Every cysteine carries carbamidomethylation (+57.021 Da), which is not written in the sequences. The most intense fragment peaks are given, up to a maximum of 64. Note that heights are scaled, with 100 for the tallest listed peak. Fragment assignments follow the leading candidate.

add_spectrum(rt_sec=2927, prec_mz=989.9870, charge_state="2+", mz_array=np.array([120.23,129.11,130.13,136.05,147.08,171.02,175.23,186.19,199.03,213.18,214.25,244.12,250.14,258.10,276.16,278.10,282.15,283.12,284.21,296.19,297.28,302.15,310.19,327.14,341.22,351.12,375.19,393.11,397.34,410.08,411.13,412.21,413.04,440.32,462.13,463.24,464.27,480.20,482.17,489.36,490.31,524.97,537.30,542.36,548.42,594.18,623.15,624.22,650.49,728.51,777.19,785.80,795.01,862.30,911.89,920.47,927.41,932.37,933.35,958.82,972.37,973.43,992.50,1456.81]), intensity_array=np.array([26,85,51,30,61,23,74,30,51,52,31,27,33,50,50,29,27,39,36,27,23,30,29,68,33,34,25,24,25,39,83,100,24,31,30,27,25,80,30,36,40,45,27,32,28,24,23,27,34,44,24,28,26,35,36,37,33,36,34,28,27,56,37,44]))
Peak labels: 147.08 = y1 +K, 276.16 = y2 +E, 375.19 = y3 +V, 489.36 = y4 +N, 862.30 = y7 +PLY, 199.03 = b2 +[Delta:H(2)C(2)]-DG, 296.19 = b3 +P, 411.13 = b4 +D, 129.11 = y1-18, 278.10 = b3-18, 393.11 = b4-18, 171.02 = a2, 594.18 = a6, 136.05 = imm. Y
Candidate peptides: {"[Delta:H(2)C(2)]-DGPDNPANGPRPLYNVEK": 0.85, "something else": 0.15}
Mass error: +2.5 ppm | Explained intensity: 24% | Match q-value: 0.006 | Order not fixed by the main ion series: D1-G2, N5-R11, P12-Y14

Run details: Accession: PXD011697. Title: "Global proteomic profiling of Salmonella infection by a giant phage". Source species: Salmonella phage SPN3US. Sample conditions: material: cells; medium: M9CA medium with glucose. Protein cleavage by trypsin. Spectra were acquired on Orbitrap Fusion Lumos. MS2 resolution: low (0.5 m/z tolerance).